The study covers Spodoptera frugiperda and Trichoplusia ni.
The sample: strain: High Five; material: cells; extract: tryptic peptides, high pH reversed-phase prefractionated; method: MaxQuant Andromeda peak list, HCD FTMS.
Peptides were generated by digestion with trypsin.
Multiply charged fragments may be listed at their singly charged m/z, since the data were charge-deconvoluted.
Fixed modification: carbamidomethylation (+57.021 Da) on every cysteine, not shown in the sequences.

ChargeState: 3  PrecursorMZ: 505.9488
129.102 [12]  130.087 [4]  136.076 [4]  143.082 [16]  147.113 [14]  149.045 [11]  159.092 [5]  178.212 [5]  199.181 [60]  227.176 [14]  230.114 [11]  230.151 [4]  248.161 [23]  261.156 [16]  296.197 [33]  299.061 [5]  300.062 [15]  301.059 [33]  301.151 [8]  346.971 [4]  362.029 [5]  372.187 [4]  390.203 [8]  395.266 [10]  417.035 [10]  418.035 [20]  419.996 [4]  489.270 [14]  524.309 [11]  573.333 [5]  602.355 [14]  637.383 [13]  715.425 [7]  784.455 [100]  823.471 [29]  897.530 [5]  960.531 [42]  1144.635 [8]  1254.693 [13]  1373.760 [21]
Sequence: AATQALHWLYITK
Probability correct: 99%
Molecular formula: C72H110N18O18; Calculated monoisotopic mass: 1514.8245 Da; Mass error: +0.0 ppm; Intensity explained: 33%; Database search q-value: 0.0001; Protein's organism: Trichoplusia ni; Observed mass: 1514.825 Da; Order taken from the database: T3-Q4, A5-L6, W8-L9, Y10-I11
Labelled peaks: y7 960.531 | y6 823.471 | y2 248.161 | y11 1373.760 | b2 143.082 | y1 147.113 | y10-18 1254.693 | y1-18 129.102 | y4 524.309 | int. ATQ 301.151 | Imm-W 159.092 | Imm-Y 136.076 | b4 372.187 | y1-17 130.087 | y2-18 230.151